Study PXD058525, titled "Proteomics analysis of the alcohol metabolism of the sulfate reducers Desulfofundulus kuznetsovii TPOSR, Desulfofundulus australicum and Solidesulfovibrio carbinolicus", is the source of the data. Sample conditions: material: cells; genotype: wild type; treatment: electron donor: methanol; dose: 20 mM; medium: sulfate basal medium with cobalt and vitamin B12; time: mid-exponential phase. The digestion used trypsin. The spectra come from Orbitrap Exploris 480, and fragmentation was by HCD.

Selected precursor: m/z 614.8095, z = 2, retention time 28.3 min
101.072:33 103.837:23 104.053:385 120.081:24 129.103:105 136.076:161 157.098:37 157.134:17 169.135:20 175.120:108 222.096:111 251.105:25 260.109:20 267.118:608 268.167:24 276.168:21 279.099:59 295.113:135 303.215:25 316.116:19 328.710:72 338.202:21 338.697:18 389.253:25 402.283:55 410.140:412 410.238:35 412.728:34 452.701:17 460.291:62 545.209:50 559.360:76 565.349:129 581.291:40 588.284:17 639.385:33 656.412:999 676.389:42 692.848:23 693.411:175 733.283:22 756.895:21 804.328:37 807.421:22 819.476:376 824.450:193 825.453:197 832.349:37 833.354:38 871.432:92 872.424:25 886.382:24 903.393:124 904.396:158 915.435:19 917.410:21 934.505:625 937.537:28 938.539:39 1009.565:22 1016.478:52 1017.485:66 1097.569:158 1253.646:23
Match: MYDYPVALTR
Confidence in the match: very strong
Chemical formula: C56H85N13O16S
Share of listed intensity explained: 66%
Bond coverage: 9 of 9
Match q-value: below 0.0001
From protein: Uncharacterized protein (C3Y92_20560, A0A4P6HQR3)
Location: 1-10
Order taken from the database: none
Peak assignments: 656.412 y6 | 934.505 y8 | 267.118 a2 | 410.140 b3 | 104.053 immonium M | 819.476 y7 | 136.076 immonium Y | 1097.569 y9 | 295.113 b2 | 175.120 y1 | 559.360 y5 | 328.710 y6²⁺ | 460.291 y4 | 279.099 int. YD | 410.238 y7²⁺ | 639.385 y6-NH3 | 251.105 int. YD-CO | 389.253 y3 | 268.167 int. PVA | 276.168 y2
Further peaks fit a co-eluting peptide: VGGDKMDEAIMQYVKR, charge 3, m/z 613.98; its peaks: 157.098 b2 | 303.215 y2 | 402.283 y3 | 565.349 y4 | 588.284 b6 | 693.411 y5 | 824.450 y6 | 903.393 b9 | 937.537 y7 | 1016.478 b10